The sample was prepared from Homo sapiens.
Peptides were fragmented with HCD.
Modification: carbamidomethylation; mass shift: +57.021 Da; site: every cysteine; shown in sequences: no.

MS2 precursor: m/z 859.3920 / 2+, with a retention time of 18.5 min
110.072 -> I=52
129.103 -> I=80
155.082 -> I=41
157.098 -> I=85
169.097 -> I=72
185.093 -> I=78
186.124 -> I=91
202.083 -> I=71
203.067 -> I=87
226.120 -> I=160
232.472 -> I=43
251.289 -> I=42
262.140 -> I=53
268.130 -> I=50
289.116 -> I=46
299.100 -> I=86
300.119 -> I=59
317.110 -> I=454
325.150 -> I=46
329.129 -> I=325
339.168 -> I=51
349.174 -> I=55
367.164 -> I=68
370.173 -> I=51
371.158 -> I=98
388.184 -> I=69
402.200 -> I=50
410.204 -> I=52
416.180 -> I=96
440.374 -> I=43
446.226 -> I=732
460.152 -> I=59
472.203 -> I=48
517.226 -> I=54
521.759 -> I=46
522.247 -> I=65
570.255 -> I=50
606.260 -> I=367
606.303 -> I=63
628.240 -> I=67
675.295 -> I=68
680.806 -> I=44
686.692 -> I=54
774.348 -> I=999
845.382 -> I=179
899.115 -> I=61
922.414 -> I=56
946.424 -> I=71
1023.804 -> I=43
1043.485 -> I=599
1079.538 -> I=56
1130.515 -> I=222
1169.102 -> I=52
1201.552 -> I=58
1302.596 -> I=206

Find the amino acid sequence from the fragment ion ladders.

Precursor at m/z 859.3920 and 2+, hence neutral mass 1716.769 Da.

Reading the y ions from the C-terminus, with water plus a proton (19.018) as the start:
y2 262.140: +243.122 = a gap that could be D + K, or R + S
y3 349.174: +87.034 = S
y4 446.226: +97.052 = P
y5 606.260: +160.034 = C(+57.02)
y7 774.348: +168.088 = a gap that could be A + P
y8 845.382: +71.034 = A
y9 946.424: +101.042 = T
y10 1043.485: +97.061 = P
y11 1130.515: +87.030 = S
y12 1201.552: +71.037 = A
y13 1302.596: +101.044 = T
Spacing between the final y ion and MH+: 415.18 = a gap (residues unknown)

b ions: N-terminus first, starting mass one proton (1.007):
b2 203.067: +202.060 = a gap that could be A + M, or D + S
b3 317.110: +114.043 = N
b4 416.180: +99.070 = V
b5 517.226: +101.046 = T
b7 675.295: +158.069 = a gap that could be A + S, or G + T

Reading, N- to C-terminus: [gap 202.060]NVTASPTA[gap 168.088]CPS[gap 243.122] (unresolved stretches are given as masses).

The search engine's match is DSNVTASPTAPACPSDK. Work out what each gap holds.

202.060: DS, 202.059 by calculation
168.088: PA, 168.090 by calculation
243.122: DK, 243.122 by calculation
Total: 1716.762 Da calculated, 1716.769 Da from the precursor.

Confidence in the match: secure, 99%
Peak labels: 129.103 is y1-18, 157.098 is SP-28 internal, 169.097 is AP internal, 185.093 is SP internal, 202.083 is SN internal, 203.067 is b2, 262.140 is y2, 289.116 is a3, 299.100 is b3-18, 300.119 is PSD internal, 317.110 is b3, 329.129 is PAC internal, 349.174 is y3, 388.184 is a4, 402.200 is SNVT internal, 416.180 is b4, 446.226 is y4, 460.152 is CPSD internal, 517.226 is b5, 522.247 is y10(2+), 570.255 is b6-18, 606.260 is y5, 628.240 is PACPSD internal, 675.295 is b7, 774.348 is y7, 845.382 is y8, 946.424 is y9, 1043.485 is y10, 1130.515 is y11, 1201.552 is y12, 1302.596 is y13